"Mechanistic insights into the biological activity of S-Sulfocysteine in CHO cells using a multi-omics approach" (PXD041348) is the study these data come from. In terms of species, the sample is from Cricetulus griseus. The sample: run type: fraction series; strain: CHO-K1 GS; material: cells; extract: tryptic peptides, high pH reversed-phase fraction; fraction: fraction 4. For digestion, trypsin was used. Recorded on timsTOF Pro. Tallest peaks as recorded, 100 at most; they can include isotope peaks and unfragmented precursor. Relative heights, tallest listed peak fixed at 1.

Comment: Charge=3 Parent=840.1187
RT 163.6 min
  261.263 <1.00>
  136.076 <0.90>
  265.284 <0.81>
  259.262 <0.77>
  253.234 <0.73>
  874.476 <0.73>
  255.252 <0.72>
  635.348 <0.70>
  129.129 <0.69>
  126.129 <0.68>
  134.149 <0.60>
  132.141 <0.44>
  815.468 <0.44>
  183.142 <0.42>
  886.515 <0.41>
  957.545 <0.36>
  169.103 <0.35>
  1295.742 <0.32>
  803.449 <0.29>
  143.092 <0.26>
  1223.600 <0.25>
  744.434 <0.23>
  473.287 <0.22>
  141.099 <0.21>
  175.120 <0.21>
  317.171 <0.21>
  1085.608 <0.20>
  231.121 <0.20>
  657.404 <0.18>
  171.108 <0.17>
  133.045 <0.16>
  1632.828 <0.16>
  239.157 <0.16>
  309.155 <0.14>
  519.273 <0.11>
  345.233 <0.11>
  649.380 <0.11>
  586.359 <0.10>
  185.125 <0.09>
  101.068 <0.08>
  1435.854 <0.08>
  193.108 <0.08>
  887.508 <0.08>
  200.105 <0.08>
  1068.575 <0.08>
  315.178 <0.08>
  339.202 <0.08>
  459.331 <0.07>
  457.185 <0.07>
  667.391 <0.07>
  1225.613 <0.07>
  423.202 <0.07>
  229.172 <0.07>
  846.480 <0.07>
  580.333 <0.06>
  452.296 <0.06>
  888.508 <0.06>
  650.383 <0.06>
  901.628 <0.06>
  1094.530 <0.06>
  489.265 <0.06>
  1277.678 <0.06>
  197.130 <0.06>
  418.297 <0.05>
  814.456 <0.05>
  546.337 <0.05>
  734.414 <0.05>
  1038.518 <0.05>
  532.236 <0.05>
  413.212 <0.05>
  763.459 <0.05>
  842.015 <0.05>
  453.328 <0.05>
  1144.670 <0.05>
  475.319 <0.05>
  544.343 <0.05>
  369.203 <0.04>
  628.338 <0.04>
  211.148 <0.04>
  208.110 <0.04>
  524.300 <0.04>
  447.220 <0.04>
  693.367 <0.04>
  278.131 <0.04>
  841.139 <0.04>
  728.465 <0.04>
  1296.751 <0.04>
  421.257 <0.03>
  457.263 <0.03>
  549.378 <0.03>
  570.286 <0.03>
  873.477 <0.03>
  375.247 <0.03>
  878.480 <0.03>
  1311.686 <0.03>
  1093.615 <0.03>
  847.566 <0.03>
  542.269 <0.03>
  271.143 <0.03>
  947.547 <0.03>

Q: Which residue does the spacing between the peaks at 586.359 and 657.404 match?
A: A residue mass of 71.037, that of alanine (A), matches the observed gap of 71.045.

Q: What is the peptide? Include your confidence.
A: [+304.2071]-LGC[+57.0215]PAAYGEPLQAAASALGAAVR - 0.99

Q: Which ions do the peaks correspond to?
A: {"126.129": "tag reporter", "129.129": "tag reporter", "132.141": "tag reporter", "134.149": "tag reporter", "136.076": "Y immonium", "175.120": "y_1", "339.202": "int. PLQ", "418.297": "b_1", "473.287": "y_5", "475.319": "b_2", "586.359": "y_6", "635.348": "b_3", "657.404": "y_7", "744.434": "y_8", "803.449": "b_5", "815.468": "y_9", "846.480": "a_6", "874.476": "b_6", "886.515": "y_10", "957.545": "y_11", "1068.575": "y_12-NH3", "1085.608": "y_12", "1223.600": "b_9", "1295.742": "y_14", "1296.751": "y_14 M+1", "1632.828": "b_13"}

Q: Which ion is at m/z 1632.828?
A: m/z 1632.828 is labelled b_13, which refers to the first 13 residues (LGCPAAYGEPLQA), charge 1+.

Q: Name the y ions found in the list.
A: y1, y5, y6, y7, y8, y9, y10, y11, y12 and y14.